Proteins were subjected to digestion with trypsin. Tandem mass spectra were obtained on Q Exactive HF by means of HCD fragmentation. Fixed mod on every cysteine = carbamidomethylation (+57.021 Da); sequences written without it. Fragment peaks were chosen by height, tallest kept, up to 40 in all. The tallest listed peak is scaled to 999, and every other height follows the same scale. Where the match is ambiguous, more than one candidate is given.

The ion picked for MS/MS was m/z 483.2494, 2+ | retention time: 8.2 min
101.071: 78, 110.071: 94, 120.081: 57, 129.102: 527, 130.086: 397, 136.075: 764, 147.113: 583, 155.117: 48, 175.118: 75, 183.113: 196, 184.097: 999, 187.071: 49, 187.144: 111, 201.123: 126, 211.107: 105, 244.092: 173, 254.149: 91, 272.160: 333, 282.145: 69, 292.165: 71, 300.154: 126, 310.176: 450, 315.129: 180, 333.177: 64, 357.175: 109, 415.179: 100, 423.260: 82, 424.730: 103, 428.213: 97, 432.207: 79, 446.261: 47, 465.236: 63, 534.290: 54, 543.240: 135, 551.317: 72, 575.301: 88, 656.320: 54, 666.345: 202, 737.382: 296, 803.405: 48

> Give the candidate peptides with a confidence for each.
K(+100.02)ADQLYK, 0.90

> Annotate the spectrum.
immonium Q = 101.07, y1-H2O = 129.10, y1-NH3 = 130.09, immonium Y = 136.08, y1 = 147.11, internal-AD = 187.07, a1 = 201.12, internal-DQ = 244.09, a2 = 272.16, b2-H2O = 282.15, y2-H2O = 292.17, b2 = 300.15, y2 = 310.18, internal-ADQ = 315.13, internal-DQL = 357.18, b3 = 415.18, y3 = 423.26, internal-ADQL = 428.21, y4-NH3 = 534.29, b4 = 543.24, y4 = 551.32, b5 = 656.32, y5 = 666.35, y6 = 737.38